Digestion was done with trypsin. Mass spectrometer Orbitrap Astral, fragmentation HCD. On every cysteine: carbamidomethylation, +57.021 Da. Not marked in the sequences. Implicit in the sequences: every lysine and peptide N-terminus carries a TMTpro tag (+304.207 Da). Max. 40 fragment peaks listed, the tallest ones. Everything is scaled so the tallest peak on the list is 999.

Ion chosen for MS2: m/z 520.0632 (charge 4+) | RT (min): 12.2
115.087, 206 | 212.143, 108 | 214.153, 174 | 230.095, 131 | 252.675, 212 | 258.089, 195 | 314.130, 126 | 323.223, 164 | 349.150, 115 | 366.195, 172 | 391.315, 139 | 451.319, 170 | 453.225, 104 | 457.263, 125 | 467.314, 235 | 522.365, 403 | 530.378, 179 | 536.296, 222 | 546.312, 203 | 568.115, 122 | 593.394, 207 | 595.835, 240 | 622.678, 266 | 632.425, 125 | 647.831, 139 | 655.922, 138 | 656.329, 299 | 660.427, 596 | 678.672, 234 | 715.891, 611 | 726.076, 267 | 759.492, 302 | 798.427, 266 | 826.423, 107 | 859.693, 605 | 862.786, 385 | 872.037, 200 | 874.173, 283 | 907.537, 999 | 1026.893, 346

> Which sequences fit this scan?
LLEVVQPCLQAAK
Estimated probability: 99%
Close rivals: none in contention

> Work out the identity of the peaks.
451.32 -> y1 | 546.31 -> y7^2+ | 593.39 -> y3 | 632.43 -> a3 | 660.43 -> b3 | 759.49 -> b4

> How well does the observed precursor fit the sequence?
Error in ppm: -1.2 (calculated m/z 520.0638).